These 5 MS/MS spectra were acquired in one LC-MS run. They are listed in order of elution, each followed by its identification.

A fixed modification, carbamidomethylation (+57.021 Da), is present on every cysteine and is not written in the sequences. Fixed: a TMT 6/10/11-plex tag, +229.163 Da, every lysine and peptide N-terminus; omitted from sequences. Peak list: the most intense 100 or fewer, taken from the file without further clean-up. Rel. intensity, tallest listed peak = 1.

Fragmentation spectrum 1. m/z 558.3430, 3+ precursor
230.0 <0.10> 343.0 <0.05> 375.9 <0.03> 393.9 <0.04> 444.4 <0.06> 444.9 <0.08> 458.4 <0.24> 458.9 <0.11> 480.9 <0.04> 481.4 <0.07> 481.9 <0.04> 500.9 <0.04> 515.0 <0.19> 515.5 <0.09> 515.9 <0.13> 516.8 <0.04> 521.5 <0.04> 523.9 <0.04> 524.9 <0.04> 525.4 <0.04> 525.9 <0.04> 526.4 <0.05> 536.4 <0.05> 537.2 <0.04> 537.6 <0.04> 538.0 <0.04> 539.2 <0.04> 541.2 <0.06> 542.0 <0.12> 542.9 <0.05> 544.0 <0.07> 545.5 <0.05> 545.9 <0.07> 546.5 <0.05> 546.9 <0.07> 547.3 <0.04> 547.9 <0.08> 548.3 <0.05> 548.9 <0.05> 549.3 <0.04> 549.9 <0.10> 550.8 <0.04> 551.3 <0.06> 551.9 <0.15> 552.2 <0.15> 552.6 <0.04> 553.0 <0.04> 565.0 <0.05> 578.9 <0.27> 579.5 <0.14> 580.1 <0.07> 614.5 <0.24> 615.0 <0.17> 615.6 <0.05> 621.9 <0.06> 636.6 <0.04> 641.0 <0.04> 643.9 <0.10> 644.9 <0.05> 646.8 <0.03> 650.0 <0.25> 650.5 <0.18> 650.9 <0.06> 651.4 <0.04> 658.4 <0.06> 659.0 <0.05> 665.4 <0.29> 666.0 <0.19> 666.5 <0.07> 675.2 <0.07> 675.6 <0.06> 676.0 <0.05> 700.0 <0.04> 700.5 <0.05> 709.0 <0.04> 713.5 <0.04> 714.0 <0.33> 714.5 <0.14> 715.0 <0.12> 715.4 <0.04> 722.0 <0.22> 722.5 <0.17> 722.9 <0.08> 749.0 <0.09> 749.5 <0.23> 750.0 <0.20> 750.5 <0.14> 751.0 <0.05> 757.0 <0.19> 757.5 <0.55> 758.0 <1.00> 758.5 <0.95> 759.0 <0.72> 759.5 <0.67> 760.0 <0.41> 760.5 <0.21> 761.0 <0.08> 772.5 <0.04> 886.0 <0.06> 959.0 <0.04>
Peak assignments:
757.5	y7+
666.0	y10++
458.9	b4++
515.5	b5++
579.5	b6++
615.0	b7++
650.5	b8++
714.5	b9++
750.0	b10++
Top hit: LSKELQAAQAR
Certainty: 0.99

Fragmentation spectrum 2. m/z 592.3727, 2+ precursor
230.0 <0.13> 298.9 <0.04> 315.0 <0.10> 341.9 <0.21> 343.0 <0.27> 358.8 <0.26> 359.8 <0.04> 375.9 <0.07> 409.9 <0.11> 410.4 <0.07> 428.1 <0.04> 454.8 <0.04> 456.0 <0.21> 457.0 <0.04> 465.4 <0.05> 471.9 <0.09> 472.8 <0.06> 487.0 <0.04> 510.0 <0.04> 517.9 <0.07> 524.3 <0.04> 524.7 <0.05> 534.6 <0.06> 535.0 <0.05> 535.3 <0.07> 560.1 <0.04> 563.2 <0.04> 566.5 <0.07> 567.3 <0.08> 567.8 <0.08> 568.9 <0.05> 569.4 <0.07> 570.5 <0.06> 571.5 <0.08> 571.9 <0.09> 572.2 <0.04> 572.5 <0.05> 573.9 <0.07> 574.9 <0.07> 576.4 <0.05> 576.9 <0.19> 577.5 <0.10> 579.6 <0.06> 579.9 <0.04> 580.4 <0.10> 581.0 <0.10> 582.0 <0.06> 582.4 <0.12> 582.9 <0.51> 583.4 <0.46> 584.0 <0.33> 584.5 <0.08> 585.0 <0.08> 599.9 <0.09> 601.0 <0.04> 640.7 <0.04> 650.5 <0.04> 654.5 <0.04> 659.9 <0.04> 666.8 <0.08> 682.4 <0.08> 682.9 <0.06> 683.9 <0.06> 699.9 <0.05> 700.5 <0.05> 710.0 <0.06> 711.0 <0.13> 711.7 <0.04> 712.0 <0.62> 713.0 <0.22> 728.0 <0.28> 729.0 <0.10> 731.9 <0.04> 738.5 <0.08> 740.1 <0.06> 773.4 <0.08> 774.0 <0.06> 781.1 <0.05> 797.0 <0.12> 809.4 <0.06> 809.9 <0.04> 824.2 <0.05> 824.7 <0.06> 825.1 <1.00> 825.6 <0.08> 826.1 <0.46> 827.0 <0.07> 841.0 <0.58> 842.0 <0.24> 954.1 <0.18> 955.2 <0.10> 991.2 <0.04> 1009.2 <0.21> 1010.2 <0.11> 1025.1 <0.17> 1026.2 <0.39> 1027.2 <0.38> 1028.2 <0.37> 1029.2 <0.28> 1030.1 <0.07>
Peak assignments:
358.8	y3+
471.9	y4+
599.9	y5+
728.0	y6+
841.0	y7+
343.0	b1+
456.0	b2+
712.0	b4+
825.1	b5+
1009.2	b7+
341.9	y3-NH3+
454.8	y4-NH3+
710.0	y6-H2O+
711.0	y6-NH3+
991.2	b7-H2O+
315.0	a1+
428.1	a2+
582.9	prec-H2O++
359.8	y3+ isotope
457.0	b2+ isotope
601.0	y5+ isotope
713.0	b4+ isotope
729.0	y6+ isotope
842.0	y7+ isotope
1010.2	b7+ isotope
Top hit: LLQQLPSR
Certainty: 0.95

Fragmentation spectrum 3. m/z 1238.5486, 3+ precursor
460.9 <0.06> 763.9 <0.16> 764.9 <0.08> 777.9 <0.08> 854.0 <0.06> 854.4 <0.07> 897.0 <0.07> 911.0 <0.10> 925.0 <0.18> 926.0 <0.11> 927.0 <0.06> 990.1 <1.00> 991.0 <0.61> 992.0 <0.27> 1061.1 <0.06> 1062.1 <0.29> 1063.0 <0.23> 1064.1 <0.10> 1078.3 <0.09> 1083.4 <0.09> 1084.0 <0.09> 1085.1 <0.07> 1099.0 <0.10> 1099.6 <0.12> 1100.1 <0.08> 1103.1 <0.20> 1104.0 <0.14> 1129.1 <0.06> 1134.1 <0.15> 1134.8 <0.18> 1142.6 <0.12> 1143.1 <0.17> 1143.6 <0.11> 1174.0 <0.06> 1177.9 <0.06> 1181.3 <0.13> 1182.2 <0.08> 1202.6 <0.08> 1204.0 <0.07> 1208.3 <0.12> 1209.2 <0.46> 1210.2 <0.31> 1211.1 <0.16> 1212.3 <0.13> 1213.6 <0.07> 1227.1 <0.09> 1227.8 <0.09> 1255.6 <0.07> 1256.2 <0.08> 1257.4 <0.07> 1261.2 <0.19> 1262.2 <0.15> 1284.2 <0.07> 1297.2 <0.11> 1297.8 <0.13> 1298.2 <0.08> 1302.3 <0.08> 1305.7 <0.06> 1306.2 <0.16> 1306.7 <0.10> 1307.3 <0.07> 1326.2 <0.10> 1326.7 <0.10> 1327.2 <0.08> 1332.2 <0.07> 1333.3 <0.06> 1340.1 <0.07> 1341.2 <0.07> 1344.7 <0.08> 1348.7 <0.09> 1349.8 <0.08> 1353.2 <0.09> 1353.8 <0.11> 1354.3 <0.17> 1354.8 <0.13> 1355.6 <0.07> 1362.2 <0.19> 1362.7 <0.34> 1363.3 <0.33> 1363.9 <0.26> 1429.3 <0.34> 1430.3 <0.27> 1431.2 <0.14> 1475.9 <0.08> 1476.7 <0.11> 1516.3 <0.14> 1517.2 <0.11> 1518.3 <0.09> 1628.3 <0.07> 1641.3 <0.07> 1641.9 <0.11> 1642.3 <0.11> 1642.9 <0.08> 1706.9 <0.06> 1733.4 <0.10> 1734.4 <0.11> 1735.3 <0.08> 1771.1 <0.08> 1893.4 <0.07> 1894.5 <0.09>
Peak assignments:
763.9	y7+
990.1	y9+
1103.1	y10+
1261.2	y12+
1332.2	y13+
1429.3	y14+
1516.3	y15+
1733.4	y17+
1893.4	y18+
1326.2	y24++
460.9	b2+
777.9	b5+
925.0	b6+
1062.1	b7+
1209.2	b8+
854.0	b12++
1099.6	b16++
1143.1	b17++
1227.1	b19++
1305.7	b21++
1362.7	b22++
1475.9	b24++
1641.9	b27++
1353.2	b22-H2O++
1181.3	a8+
1297.2	b21-NH3++ or b21-H2O++
764.9	y7+ isotope
926.0	b6+ isotope
991.0	y9+ isotope
1063.0	b7+ isotope
1104.0	y10+ isotope
1210.2	b8+ isotope
1262.2	y12+ isotope
1333.3	y13+ isotope
1430.3	y14+ isotope
1517.2	y15+ isotope
1734.4	y17+ isotope
1894.5	y18+ isotope
Top hit: CAPGYFHFPLCQLCGCSPAGTLPEGCDEAGR
Certainty: 0.99

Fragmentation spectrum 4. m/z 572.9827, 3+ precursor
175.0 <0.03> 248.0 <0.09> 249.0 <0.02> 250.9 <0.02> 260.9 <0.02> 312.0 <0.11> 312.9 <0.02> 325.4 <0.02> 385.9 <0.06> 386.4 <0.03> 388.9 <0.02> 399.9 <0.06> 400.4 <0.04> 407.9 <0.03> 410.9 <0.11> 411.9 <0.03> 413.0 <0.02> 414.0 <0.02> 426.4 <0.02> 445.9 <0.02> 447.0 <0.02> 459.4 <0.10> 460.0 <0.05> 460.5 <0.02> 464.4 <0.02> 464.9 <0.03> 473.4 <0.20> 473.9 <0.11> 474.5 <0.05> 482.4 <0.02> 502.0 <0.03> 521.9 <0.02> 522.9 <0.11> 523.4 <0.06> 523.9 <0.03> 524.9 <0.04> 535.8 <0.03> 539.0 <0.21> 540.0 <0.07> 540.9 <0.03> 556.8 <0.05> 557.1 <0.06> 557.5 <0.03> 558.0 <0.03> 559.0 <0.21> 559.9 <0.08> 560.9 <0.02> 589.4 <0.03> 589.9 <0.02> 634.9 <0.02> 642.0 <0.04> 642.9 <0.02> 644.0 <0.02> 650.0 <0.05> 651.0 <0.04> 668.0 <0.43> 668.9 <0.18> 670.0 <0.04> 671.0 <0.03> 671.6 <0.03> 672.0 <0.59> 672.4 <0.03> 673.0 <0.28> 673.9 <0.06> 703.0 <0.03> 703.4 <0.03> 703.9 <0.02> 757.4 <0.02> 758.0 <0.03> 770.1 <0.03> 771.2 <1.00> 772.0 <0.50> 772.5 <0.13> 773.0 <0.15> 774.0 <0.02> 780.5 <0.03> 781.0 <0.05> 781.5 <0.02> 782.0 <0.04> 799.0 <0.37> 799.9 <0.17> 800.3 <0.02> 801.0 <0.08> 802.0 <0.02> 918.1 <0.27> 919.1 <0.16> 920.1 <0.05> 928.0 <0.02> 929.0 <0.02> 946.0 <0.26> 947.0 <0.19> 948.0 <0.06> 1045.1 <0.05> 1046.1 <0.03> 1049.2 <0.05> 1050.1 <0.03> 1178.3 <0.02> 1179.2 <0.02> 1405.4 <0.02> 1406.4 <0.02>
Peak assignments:
312.0	y2+
410.9	y3+
539.0	y4+
668.0	y5+
799.0	y6+
399.9	y6++
946.0	y7+
473.4	y7++
1045.1	y8+
522.9	y8++
445.9	b2+
559.0	b3+
672.0	b4+
771.2	b5+
918.1	b6+
459.4	b6++
1049.2	b7+
524.9	b7++
1178.3	b8+
1405.4	b10+
521.9	y4-NH3+
650.0	y5-H2O+
411.9	y3+ isotope
540.0	y4+ isotope
559.9	b3+ isotope
668.9	y5+ isotope
772.0	b5+ isotope
799.9	y6+ isotope
919.1	b6+ isotope
947.0	y7+ isotope
1046.1	y8+ isotope
1050.1	b7+ isotope
1179.2	b8+ isotope
Top hit: ESLIVFMEQVHR
Certainty: 0.99

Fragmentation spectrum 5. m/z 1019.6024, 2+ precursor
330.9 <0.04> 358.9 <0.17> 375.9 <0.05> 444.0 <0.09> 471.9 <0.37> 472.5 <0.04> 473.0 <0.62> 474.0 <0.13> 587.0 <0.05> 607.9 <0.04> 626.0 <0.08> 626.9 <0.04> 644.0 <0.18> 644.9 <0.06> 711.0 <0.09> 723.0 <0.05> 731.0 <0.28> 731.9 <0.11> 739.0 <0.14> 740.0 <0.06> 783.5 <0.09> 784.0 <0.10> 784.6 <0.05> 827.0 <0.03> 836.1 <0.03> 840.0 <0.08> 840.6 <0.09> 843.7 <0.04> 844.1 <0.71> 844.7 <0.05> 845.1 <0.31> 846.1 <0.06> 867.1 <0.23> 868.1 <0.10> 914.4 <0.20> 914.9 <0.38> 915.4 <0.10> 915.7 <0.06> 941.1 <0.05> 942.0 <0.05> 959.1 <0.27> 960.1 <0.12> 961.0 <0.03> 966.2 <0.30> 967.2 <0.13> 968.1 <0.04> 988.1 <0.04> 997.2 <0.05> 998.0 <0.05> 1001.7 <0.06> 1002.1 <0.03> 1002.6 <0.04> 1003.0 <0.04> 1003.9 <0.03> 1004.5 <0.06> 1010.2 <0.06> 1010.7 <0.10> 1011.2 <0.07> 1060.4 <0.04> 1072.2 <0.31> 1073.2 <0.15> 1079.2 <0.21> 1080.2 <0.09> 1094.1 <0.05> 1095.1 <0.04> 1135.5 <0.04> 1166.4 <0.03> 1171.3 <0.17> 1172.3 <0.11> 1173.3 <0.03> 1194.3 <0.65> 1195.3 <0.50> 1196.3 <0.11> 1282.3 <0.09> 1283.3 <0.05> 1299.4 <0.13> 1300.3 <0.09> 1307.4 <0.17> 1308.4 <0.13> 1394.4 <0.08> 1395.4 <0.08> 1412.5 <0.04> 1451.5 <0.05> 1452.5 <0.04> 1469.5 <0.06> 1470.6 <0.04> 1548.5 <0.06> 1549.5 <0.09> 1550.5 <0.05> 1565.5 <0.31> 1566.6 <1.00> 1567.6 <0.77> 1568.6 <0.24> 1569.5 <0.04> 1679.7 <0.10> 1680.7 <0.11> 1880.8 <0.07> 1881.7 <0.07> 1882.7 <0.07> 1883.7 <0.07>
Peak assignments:
375.9	y1+
473.0	y2+
587.0	y3+
644.0	y4+
731.0	y5+
844.1	y6+
959.1	y7+
1072.2	y8+
1171.3	y9+
1299.4	y10+
1412.5	y11+
1469.5	y12+
1566.6	y13+
783.5	y13++
1679.7	y14+
840.6	y14++
471.9	b2+
739.0	b5+
867.1	b6+
966.2	b7+
1079.2	b8+
1194.3	b9+
1307.4	b10+
1394.4	b11+
1565.5	b13+
941.1	y7-H2O+
1282.3	y10-NH3+
1549.5	y13-NH3+
607.9	b4-H2O+
330.9	a1+
444.0	a2+
711.0	a5+
1166.4	a9+
358.9	b1+ or y1-NH3+
1010.2	prec-H2O++
474.0	y2+ isotope
644.9	y4+ isotope
731.9	y5+ isotope
740.0	b5+ isotope
868.1	b6+ isotope
960.1	y7+ isotope
967.2	b7+ isotope
1073.2	y8+ isotope
1080.2	b8+ isotope
1172.3	y9+ isotope
1195.3	b9+ isotope
1283.3	y10-NH3+ isotope
1300.3	y10+ isotope
1308.4	b10+ isotope
1470.6	y12+ isotope
1550.5	y13-NH3+ isotope
1567.6	y13+ isotope
1680.7	y14+ isotope
Top hit: ELPGLQVLDLSGNPK
Certainty: 0.99

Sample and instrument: This one is from Homo sapiens. Recorded for this sample: material: lens capsule; fraction: 29% acetonitrile elution step. The peptides result from digestion with trypsin. The fragmentation method was CID, and the measurements were made on Orbitrap Fusion. Fragment masses are of low resolution, good to about 0.5 m/z.